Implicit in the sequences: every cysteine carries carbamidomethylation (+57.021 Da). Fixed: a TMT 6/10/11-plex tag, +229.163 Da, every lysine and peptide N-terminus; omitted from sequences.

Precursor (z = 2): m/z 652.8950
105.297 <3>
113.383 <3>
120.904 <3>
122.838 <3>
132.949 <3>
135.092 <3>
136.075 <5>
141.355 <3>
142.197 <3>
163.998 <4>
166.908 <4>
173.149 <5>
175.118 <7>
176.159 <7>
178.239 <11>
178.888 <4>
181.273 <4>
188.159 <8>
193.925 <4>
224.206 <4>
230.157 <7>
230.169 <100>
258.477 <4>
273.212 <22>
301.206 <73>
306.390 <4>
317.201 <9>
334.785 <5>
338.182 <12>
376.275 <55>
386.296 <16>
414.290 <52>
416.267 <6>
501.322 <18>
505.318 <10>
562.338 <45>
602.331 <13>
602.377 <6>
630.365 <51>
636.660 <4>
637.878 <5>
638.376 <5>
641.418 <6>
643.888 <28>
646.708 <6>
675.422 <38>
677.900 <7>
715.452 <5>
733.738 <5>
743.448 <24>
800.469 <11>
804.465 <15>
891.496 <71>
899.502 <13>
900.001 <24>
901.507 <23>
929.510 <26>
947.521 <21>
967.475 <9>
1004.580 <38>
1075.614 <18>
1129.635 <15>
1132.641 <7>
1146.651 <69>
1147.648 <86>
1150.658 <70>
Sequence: AISELGEK
Estimated confidence: 0.99
Other candidates: none
Bond coverage: 7 of 7
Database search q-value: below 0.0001
Source protein: Dihydrolipoyllysine-residue succinyltransferase component of 2-oxoglutarate dehydrogenase complex, mitochondrial (DLST, A0ABI8ACZ6)
Organism: Felis catus
Peak annotations: {"230.169": "whole tag", "273.212": "a1", "301.206": "b1", "376.275": "y1", "386.296": "a2", "414.290": "b2", "501.322": "b3", "505.318": "y2", "562.338": "y3", "630.365": "b4", "643.888": "p-H2O++", "675.422": "y4", "715.452": "a5", "743.448": "b5", "800.469": "b6", "804.465": "y5", "891.496": "y6", "929.510": "b7", "1004.580": "y7"}

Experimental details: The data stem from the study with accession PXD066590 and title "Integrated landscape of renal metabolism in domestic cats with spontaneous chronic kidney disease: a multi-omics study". Organism: Felis catus. The sample: material: kidney cortex. Enzymatic digestion was performed using trypsin. Tandem mass spectra were obtained on Orbitrap Fusion Lumos.